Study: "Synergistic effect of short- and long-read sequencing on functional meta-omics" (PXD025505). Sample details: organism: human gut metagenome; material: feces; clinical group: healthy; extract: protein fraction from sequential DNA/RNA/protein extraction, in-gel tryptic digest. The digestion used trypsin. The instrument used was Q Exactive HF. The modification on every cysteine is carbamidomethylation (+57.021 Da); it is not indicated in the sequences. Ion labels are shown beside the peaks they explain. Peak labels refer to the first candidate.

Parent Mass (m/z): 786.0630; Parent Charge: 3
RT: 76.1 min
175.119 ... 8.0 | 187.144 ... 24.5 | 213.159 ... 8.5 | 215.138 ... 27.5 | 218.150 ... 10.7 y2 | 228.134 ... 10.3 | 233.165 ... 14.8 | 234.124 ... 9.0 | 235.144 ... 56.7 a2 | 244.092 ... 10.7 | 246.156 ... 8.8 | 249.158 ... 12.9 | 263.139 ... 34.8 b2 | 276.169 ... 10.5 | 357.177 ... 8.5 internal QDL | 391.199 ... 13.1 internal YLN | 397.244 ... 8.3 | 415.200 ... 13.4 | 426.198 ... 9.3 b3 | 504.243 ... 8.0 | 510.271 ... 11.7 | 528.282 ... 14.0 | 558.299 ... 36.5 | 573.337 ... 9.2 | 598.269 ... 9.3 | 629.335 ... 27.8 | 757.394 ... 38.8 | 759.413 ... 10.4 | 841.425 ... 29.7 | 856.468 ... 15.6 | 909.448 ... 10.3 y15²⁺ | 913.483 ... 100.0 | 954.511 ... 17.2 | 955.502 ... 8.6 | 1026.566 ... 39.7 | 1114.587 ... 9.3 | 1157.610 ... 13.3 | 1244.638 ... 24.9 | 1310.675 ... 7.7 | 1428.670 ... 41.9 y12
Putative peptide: VYYLNFKPEQDQAWQDLAK, probability 90%
Chemical formula: C110H158N26O32; Monoisotopic mass: 2355.1535 Da; Precursor error: +5.8 ppm; Explained intensity: 24%; Backbone bonds with an ion: 5 of 18; Order not shown by the fragments: V1-Y2, N5-K7, P8-L17, A18-K19